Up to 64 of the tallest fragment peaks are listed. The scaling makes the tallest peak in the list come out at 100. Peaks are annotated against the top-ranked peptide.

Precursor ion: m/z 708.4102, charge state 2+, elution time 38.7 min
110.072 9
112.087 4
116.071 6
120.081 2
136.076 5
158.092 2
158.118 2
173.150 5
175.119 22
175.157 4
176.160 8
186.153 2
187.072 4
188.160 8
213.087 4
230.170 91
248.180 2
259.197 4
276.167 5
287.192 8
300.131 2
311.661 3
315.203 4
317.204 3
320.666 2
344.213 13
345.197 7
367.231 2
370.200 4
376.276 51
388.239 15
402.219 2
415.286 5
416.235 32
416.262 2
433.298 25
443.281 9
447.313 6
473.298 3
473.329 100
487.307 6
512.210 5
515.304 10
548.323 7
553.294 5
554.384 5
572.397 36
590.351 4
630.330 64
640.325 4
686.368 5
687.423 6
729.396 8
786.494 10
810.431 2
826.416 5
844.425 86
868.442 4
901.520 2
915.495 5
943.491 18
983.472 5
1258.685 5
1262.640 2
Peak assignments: 376.276 (y1), 473.329 (y2), 572.397 (y3), 687.423 (y4), 344.213 (y4^2), 786.494 (y5), 901.520 (y6), 287.192 (b1), 416.235 (b2), 515.304 (b3), 630.330 (b4), 729.396 (b5), 844.425 (b6), 943.491 (b7), 554.384 (y3-H2O), 826.416 (b6-H2O), 259.197 (a1), 388.239 (a2), 487.307 (a3), 915.495 (a7), 230.170 (tag ion)
ID: [TMT6plex]-GEVDVDVPK[TMT6plex] - confident
PTMs: a TMT 6/10/11-plex tag on the N-terminus and a TMT 6/10/11-plex tag on K9
Matched intensity: 72%
Bonds covered: 8 of 8
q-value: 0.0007

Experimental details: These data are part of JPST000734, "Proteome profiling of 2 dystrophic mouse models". The biological source of the sample is Mus musculus. Sample conditions: strain: C57BL/6 background; material: tibialis anterior muscle; health: mixed: healthy and Duchenne muscular dystrophy models; time: 80 weeks of age; multiplexed genotypes: wild type, mdx, mdx52 (3 mice each); fraction: IEF fraction 20. Protease for the digest: trypsin. Instrument: Q Exactive, HCD.